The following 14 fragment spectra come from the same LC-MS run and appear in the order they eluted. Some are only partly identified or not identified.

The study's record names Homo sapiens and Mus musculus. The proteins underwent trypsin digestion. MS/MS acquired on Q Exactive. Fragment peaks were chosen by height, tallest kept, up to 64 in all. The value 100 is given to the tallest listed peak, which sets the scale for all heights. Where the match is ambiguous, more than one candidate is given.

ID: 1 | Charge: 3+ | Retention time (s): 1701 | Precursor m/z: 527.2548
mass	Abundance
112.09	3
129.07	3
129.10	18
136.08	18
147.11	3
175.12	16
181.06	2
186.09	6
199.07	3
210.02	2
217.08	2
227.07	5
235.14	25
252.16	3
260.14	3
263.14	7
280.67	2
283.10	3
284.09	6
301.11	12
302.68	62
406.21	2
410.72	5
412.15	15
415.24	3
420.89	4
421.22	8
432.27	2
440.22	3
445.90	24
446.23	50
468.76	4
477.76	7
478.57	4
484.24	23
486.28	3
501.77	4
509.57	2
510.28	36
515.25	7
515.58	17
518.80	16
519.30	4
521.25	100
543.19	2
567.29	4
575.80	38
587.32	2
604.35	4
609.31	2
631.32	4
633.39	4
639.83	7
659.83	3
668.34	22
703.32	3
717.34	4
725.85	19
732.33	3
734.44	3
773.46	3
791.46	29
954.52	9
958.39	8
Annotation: y1 (175.12); y3 (432.27); y4^2 (252.16); y5 (604.35); y5^2 (302.68); y7^2 (410.72); y8^2 (446.23); y9^2 (510.28); y10^2 (575.80); y11^2 (639.83); y12^2 (668.34); y12^3 (445.90); y13^2 (725.85); y13^3 (484.24); b13^2 (703.32); y3-NH3 (415.24); y4-NH3 (486.28); y5-NH3 (587.32); y9-NH3^2 (501.77); y10-NH3^2 (567.29); y11-NH3^2 (631.32); y12-NH3^2 (659.83); y13-NH3^2 (717.34); b2-H2O (227.07); b3-H2O (284.09); b4-H2O (412.15); b5-H2O (543.19); b9-H2O (958.39); a2 (217.08); parent-H2O^3 (521.25); int(GQ) (186.09); int(MK) (260.14); int(N(+0.98)GQ) (301.11); R-NH3 immonium (112.09)
Leading candidate: EN(+0.98)GQMKATDTATRR
How sure: secure, 99%

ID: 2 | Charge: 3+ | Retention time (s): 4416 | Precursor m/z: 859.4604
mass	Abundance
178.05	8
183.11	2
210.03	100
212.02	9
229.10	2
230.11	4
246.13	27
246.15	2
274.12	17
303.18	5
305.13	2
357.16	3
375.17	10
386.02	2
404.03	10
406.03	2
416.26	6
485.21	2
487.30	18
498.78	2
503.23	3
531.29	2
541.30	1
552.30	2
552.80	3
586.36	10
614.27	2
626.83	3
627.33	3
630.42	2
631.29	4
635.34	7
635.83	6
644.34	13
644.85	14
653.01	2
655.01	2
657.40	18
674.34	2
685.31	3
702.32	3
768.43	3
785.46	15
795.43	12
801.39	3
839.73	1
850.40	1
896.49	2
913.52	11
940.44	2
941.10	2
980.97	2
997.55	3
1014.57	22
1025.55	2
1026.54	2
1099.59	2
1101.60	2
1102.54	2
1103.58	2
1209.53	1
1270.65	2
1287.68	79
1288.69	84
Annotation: no ion series assigned
Leading candidate: unidentified

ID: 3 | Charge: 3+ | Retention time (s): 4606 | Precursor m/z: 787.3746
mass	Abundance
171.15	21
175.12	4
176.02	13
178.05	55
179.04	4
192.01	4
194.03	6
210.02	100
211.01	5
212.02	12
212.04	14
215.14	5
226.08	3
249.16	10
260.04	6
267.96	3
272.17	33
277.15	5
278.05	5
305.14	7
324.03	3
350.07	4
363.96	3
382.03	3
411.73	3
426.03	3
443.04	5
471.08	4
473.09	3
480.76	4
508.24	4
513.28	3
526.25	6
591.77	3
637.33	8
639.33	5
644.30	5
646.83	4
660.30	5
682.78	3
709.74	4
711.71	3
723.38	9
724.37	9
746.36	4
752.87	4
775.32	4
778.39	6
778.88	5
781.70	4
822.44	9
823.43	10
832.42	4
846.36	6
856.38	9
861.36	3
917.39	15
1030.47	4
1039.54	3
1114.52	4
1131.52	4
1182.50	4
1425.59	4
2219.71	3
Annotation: y6 (723.38); y7 (822.44); y7^2 (411.73); y11^2 (646.83); y13^2 (752.87); b2 (277.15); b5 (644.30); b7 (856.38); b10 (1182.50); b10^2 (591.77); b12 (1425.59); a2 (249.16); parent-NH3^3 (781.70)
Leading candidate: YLTEHPDPN(+0.98)NENIVGYNNKK
How sure: favoured, 75%
Could also be: YLTEHPDPNN(+0.98)ENIVGYNNKK (outside chance, 10%)
Positional isomers that this scan does not fully resolve.

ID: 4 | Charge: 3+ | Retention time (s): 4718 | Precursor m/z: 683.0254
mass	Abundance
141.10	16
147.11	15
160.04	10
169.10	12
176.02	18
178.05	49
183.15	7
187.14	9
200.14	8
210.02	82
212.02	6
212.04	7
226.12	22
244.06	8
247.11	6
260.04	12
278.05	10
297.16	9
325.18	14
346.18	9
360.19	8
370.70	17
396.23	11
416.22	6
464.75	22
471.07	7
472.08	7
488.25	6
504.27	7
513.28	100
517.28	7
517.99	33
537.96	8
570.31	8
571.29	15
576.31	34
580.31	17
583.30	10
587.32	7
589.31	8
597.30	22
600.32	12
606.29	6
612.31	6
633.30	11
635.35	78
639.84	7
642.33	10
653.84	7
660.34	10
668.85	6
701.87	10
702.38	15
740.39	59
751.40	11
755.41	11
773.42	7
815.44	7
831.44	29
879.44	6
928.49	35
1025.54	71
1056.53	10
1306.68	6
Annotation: y1 (147.11); y7 (740.39); y7^2 (370.70); b11 (1056.53); b12^2 (597.30); b13 (1306.68); b13^2 (653.84); b14^2 (702.38); y2-H2O (200.14)
Leading candidate: GESGNIKAGLEHLPPAEQAK isolated at M+1
How sure: uncertain, 50%

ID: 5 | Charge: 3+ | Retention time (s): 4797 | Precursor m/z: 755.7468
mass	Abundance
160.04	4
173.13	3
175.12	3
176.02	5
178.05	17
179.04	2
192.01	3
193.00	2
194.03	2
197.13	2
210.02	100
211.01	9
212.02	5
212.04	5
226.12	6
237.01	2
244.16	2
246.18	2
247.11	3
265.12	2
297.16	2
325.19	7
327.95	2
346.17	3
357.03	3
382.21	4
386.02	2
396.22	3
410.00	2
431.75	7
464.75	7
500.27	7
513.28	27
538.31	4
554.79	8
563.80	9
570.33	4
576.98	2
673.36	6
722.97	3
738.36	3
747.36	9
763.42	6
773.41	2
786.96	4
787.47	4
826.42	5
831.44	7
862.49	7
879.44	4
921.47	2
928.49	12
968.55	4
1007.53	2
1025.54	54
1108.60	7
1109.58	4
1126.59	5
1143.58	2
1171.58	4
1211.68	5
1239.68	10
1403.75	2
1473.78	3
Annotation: no ion series assigned
Leading candidate: unidentified

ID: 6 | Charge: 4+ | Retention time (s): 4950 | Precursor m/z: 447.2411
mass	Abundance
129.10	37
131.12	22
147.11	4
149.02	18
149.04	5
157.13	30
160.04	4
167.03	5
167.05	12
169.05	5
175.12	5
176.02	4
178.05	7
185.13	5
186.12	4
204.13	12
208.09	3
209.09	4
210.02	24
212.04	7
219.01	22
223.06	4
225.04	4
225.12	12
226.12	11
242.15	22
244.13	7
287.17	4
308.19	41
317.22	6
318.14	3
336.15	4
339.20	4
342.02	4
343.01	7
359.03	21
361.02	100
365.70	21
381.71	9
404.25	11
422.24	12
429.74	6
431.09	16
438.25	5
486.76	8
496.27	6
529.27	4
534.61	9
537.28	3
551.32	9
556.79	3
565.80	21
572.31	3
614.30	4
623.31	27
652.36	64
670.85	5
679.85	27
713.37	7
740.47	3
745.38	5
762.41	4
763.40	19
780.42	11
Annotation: y1 (175.12); y5^2 (308.19); y6^2 (365.70); y7^2 (422.24); y8^2 (486.76); y9^2 (537.28); y10^2 (565.80); y11^2 (623.31); y12^2 (679.85); y13^3 (496.27); y14^3 (534.61); y15^3 (572.31); b2 (185.13); y6-NH3 (713.37); y10-H2O^2 (556.79); y11-H2O^2 (614.30); y12-H2O^2 (670.85); a2 (157.13)
Leading candidate: ALDKLDGTEIN(+0.98)GRNIR
How sure: secure, 99%

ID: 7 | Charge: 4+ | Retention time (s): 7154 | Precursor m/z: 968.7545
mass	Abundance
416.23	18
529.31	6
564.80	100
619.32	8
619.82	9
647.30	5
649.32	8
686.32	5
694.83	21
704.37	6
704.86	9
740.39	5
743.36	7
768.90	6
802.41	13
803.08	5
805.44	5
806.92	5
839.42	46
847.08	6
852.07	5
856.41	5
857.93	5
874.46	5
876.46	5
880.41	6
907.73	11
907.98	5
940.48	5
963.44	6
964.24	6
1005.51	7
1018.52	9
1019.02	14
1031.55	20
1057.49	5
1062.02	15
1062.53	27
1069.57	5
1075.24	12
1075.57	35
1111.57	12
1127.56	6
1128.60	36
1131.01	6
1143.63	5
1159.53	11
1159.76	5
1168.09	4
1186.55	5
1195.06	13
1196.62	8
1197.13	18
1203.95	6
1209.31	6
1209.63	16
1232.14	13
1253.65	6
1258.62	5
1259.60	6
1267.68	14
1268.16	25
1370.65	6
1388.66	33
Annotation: y5 (529.31); y13^2 (704.86); y14^2 (768.90); y19^2 (1018.52); b14^2 (704.37); b22^2 (1111.57); b24^2 (1232.14); parent-NH3^4 (964.24); y19^2 M+1 (1019.02)
Leading candidate: AAFRVSSGFNGLLSLLSDLEGSLQEPPLQ(+0.98)AWGAVSPR isolated at M+1
How sure: outside chance, 15%
Could also be: AAFRVSSGFN(+0.98)GLLSLLSDLEGSLQEPPLQAWGAVSPR isolated at M+1 (outside chance, 15%)

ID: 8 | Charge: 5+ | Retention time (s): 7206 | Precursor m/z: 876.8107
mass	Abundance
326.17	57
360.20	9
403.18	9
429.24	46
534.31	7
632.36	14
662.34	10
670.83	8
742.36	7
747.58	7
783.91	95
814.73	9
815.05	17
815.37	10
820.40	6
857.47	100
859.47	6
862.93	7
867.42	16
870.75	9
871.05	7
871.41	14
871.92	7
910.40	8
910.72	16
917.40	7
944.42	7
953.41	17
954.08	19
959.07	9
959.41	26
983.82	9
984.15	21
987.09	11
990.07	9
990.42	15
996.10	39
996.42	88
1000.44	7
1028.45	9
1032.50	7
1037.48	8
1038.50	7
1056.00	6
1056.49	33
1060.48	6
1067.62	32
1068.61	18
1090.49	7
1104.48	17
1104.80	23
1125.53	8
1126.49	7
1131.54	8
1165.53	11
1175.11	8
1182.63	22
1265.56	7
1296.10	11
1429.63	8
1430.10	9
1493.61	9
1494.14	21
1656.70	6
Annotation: y6 (632.36); y8 (857.47); y8^2 (429.24); y10 (1067.62); y10^2 (534.31); y11 (1182.63); y29^3 (1125.53); b8 (917.40); b14^2 (815.37); b15^2 (871.92); b23^3 (910.40); b24^2 (1429.63); b24^3 (953.41); b25^2 (1493.61); b25^3 (996.10); b26^3 (1028.45); b28^3 (1104.48); int(PLD) (326.17); int(DLSS) (403.18); b23^3 M+1 (910.72)
Leading candidate: TDLSSEHFSHSSKWLETC(+57.02)QHESDEQPLDPIPQISSTPK isolated at M+2
How sure: uncertain, 55%
Could also be: TDLSSEHFSHSSKWLETC(+57.02)Q(+0.98)HESDEQPLDPIPQISSTPK isolated at M+1 (outside chance, 25%); TDLSSEHFSHSSKWLETC(+57.02)QHESDEQ(+0.98)PLDPIPQISSTPK isolated at M+1 (outside chance, 10%)
The extra dalton could be deamidation or an isotope peak.

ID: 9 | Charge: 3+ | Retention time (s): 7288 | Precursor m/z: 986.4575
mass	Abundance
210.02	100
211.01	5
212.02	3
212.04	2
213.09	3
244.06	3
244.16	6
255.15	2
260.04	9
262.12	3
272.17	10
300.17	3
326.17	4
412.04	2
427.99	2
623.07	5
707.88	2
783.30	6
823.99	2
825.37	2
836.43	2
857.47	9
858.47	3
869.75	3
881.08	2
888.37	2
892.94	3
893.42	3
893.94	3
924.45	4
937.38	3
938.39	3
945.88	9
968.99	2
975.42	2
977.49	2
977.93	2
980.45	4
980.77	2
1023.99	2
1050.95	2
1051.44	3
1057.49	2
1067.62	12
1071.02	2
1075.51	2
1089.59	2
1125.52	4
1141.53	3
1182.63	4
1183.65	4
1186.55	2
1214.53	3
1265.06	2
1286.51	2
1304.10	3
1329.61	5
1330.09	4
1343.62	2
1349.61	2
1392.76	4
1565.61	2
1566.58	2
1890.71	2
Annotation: y2 (244.16); y8 (857.47); y10 (1067.62); y11 (1182.63); y13 (1392.76); y15^2 (836.43); y16^2 (893.94); y22^2 (1265.06); y23^2 (1329.61); b2 (300.17); b10 (1286.51); b12 (1565.61); b12^2 (783.30); b14^2 (888.37); b15^2 (945.88); b17^2 (1050.95); y20-H2O^2 (1125.52); b7-NH3 (938.39); b15-NH3^2 (937.38); a2 (272.17); parent-H2O^3 (980.45); parent-NH3^3 (980.77); int(PLD) (326.17)
Leading candidate: WLETC(+57.02)QHESDEQPLDPIPQISSTPK + a sodium ion in place of a proton (+21.982 Da) (site open)
How sure: uncertain, 40%

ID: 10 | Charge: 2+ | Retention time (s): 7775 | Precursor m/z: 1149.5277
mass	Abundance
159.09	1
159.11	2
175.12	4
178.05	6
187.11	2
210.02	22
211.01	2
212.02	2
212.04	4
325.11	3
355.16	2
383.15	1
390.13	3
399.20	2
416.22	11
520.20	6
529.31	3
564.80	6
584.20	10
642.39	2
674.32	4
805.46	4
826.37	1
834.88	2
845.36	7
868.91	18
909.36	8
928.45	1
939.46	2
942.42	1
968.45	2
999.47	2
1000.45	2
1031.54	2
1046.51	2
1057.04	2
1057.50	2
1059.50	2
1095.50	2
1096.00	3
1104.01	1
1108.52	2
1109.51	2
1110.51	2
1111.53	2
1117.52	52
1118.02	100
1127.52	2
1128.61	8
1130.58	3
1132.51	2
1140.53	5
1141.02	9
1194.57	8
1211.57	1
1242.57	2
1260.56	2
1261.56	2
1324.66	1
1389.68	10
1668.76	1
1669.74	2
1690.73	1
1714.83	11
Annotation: y1 (175.12); y4 (416.22); y5 (529.31); y6 (642.39); y7 (805.46); y9 (1031.54); y10 (1128.61); y10^2 (564.80); y12 (1389.68); y15 (1714.83); b5 (584.20); b8 (909.36); y4-NH3 (399.20); b5-CH4SO (520.20); b8-CH4SO (845.36); parent-CH4SO^2 (1117.52); parent-CH4SO^2 M+1 (1118.02)
Leading candidate: GLEM(+15.99)DPIDC(+57.02)TPPEYILPGSR with a sodium ion in place of a proton (+21.982 Da); the site is not settled
How sure: uncertain, 40%

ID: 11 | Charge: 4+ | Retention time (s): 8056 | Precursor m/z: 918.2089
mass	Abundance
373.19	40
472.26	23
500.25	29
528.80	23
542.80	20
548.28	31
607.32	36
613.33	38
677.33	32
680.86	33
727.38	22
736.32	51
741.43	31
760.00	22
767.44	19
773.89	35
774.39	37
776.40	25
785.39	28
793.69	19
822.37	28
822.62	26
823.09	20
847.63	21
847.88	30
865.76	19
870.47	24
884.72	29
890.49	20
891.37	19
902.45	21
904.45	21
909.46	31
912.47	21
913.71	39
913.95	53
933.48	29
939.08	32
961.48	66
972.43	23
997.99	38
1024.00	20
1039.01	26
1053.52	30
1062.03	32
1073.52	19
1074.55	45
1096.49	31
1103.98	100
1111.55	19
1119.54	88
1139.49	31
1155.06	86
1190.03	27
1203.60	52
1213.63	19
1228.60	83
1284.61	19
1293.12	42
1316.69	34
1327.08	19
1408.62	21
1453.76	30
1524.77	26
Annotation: y4 (548.28); y5 (677.33); y6 (776.40); y7 (904.45); y8 (961.48); y9 (1074.55); y10 (1203.60); y11 (1316.69); y12 (1453.76); y12^2 (727.38); y13 (1524.77); y16^2 (933.48); y17^2 (997.99); y18^2 (1062.03); y19^2 (1119.54); y20^2 (1155.06); y21^2 (1228.60); y22^2 (1293.12); b4 (500.25); b5 (613.33); b6 (741.43); b7 (870.47); b9^2 (542.80); b10 (1213.63); b10^2 (607.32); b11^2 (680.86); b13^2 (773.89); b15^2 (902.45); b22^3 (865.76); y18-NH3^2 (1053.52); y22-NH3^2 (1284.61); parent-NH3^4 (913.71); b13^2 M+1 (774.39); parent-NH3^4 M+1 (913.95)
Leading candidate: EVRDLKETLEFADQENQVAHLELGQVEC(+57.02)QLK isolated at M+1
How sure: secure, 99%

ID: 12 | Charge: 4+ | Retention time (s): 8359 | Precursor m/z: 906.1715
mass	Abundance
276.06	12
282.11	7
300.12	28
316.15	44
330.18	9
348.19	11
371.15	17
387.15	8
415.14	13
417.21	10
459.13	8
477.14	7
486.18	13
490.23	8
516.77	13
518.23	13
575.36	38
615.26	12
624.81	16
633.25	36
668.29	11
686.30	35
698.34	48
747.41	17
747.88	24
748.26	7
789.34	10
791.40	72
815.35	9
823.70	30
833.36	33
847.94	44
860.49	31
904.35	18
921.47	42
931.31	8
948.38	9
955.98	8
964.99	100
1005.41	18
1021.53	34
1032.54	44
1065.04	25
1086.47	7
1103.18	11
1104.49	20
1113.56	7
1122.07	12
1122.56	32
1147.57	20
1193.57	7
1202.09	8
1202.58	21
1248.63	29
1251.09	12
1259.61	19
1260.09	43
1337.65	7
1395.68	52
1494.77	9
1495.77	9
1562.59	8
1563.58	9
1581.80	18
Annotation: y5 (575.36); y7 (747.41); y8 (860.49); y10 (1032.54); y10^2 (516.77); y11 (1147.57); y12 (1248.63); y12^2 (624.81); y13 (1395.68); y13^2 (698.34); y14^2 (747.88); y15^2 (791.40); y16^2 (847.94); y17^2 (921.47); y18^2 (964.99); y19^2 (1021.53); y20^2 (1065.04); y21^2 (1122.07); y22^2 (1202.09); y23^2 (1259.61); y25^2 (1337.65); b3 (316.15); b6 (615.26); b7 (686.30); b8 (833.36); b10 (1005.41); b11 (1104.49); y18-H2O^2 (955.98); y21-NH3^2 (1113.56); y22-NH3^2 (1193.57); y23-NH3^2 (1251.09); b7-H2O (668.29); b8-H2O (815.35); b11-H2O (1086.47); b15-H2O (1562.59); b15-NH3 (1563.58); int(DC(+57.02)) (276.06); int(DPS-H2O) (282.11); int(DPS) (300.12); int(LSF-H2O) (330.18); int(LSF) (348.19); int(PSDA) (371.15); int(N(+0.98)GVD) (387.15); int(DPSD) (415.14); int(DC(+57.02)NS) (477.14); int(PSDAF) (518.23); int(PSDAFN(+0.98)) (633.25)
Leading candidate: SLDPSDAFN(+0.98)GVDC(+57.02)NSLSFLSVFTDGDLGDSGKRK
How sure: probable, 95%

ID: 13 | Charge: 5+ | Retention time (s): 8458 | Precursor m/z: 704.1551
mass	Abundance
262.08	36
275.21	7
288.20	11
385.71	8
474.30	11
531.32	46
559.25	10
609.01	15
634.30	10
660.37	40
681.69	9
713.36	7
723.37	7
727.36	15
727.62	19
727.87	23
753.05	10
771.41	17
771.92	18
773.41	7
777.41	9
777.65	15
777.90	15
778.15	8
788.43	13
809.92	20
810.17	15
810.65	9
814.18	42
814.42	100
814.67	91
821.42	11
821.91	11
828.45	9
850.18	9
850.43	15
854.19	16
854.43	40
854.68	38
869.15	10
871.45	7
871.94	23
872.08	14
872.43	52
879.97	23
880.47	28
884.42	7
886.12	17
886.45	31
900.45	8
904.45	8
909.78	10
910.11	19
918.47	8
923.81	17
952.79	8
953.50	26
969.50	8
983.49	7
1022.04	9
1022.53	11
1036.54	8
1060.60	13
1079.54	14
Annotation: y2 (288.20); y4 (474.30); y5 (531.32); y6 (660.37); y7 (788.43); y14^2 (771.92); y16^2 (879.97); y17^2 (953.50); y18^2 (1022.04); y18^3 (681.69); y19^2 (1079.54); y24^3 (886.12); y25^3 (923.81); y26^3 (969.50); b2 (262.08); b23^3 (872.08); b24^3 (909.78); y7-NH3 (771.41); y7-H2O^2 (385.71); y16-NH3^2 (871.45); y16^2 M+1 (880.47); y24^3 M+1 (886.45); b24^3 M+1 (910.11)
Leading candidate: TC(+57.02)FSLHLDGNVLDHFSELRSVEGLQEGSVLR isolated at M+2
How sure: probable, 95%

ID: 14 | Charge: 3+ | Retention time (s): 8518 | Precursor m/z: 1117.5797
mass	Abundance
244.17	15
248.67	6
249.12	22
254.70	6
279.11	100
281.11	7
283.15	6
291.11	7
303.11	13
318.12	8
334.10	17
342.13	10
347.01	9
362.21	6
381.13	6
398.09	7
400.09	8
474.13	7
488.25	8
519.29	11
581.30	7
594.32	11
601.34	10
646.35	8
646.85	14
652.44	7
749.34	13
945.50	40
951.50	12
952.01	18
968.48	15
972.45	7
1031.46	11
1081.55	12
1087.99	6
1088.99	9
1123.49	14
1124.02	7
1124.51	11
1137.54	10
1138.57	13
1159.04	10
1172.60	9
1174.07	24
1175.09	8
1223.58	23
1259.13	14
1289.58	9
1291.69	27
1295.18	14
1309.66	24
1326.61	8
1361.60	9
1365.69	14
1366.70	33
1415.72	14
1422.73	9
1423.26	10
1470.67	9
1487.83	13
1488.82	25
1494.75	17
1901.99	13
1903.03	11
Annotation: y5 (581.30); y9 (968.48); y10 (1081.55); y12 (1291.69); y12^2 (646.35); y14 (1487.83); y18 (1901.99); y18^2 (951.50); y26^2 (1365.69); b2 (249.12); b3 (362.21); b5-H2O (488.25); b6-H2O (601.34); y12^2 M+1 (646.85); y18^2 M+1 (952.01); y14 M+1 (1488.82)
Leading candidate: TFLGSILTAVADEEPESTPVPLLGSDKSAFTR isolated at M+2
How sure: probable, 90%